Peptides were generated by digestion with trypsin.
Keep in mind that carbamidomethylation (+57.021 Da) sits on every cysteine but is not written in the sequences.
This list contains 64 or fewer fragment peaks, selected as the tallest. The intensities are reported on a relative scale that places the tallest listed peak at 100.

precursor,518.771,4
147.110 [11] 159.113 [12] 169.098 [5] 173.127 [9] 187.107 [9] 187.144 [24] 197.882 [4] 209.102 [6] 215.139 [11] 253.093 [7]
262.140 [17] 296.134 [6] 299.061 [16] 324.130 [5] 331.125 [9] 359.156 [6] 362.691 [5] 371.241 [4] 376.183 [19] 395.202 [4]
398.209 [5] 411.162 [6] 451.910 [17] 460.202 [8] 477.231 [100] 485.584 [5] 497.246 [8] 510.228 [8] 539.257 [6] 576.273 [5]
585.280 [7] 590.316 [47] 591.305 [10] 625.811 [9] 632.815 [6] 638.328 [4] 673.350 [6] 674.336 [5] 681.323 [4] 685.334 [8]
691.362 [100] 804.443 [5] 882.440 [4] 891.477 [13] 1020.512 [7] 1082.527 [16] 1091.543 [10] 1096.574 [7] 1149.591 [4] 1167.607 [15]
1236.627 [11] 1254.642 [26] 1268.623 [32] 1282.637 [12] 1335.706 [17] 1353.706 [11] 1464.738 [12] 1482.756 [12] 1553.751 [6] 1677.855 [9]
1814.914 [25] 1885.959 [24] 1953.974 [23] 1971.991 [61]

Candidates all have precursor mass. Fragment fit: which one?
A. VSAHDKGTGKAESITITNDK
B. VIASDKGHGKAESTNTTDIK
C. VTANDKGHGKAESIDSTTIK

A, that is, VSAHDKGTGKAESITITNDK.

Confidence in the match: 99%
Ions assigned:
  147.110 y1
  159.113 a2
  169.098 b2-H2O
  187.107 b2
  187.144 internal-IT-CO
  209.102 internal-AH
  215.139 internal-IT
  253.093 internal-HD
  262.140 y2
  296.134 internal-SAH
  324.130 internal-AHD
  331.125 internal-TND
  359.156 y3-NH3
  376.183 y3
  395.202 b4
  411.162 internal-SAHD
  460.202 y4-NH3
  477.231 y4
  510.228 b5
  590.316 y5
  591.305 b12 2+
  625.811 b13-H2O 2+
  638.328 b6
  673.350 y6-H2O
  674.336 y6-NH3
  691.362 y6
  804.443 y7
  891.477 y8
  1020.512 y9
  1091.543 y10
  1268.623 b13
  1464.738 b15-H2O
  1482.756 b15
  1677.855 y16
  1814.914 y17
  1885.959 y18